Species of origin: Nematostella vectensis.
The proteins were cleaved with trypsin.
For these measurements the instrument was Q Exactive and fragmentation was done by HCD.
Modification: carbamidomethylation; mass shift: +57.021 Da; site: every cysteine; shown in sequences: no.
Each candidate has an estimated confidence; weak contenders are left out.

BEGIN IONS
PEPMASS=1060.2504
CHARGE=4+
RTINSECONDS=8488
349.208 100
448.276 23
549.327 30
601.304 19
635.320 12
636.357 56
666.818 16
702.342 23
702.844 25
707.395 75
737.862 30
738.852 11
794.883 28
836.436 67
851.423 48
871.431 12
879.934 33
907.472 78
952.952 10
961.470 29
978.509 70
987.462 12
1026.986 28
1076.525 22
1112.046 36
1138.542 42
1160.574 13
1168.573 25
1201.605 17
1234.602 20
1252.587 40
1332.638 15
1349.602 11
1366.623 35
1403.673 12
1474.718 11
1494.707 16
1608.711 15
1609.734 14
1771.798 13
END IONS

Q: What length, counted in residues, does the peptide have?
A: A total of 38 residues.

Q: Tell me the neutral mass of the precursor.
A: 4236.972 Da [(m/z − 1.00728) × 4].

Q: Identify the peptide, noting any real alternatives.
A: YKGHVTWDTLMAANLGYMVALMYNQNNCAAEASTVTTK
Conf.: very high

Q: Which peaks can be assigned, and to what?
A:
349.208: y3
907.472: y9
707.395: y7
978.509: y10
836.436: y8
636.357: y6
851.423: b15++
1138.542: y11
1252.587: y12
1112.046: b20++
1366.623: y13
879.934: b16++
737.862: b13++
549.327: y5
961.470: b17++
1026.986: b18++
794.883: b14++
702.844: b12++ isotope
1168.573: b21++
702.342: b12++
448.276: y4
1076.525: b19++
601.304: b10++
1201.605: b10
666.818: b11++
1332.638: b11
1608.711: y15
1771.798: y16
1403.673: b12
871.431: b16-NH3++
987.462: b8
1349.602: y13-NH3
1474.718: b13
952.952: b17-NH3++

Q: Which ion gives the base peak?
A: The signal at m/z 349.208 is annotated y3: the last 3 residues (TTK), charge 1+.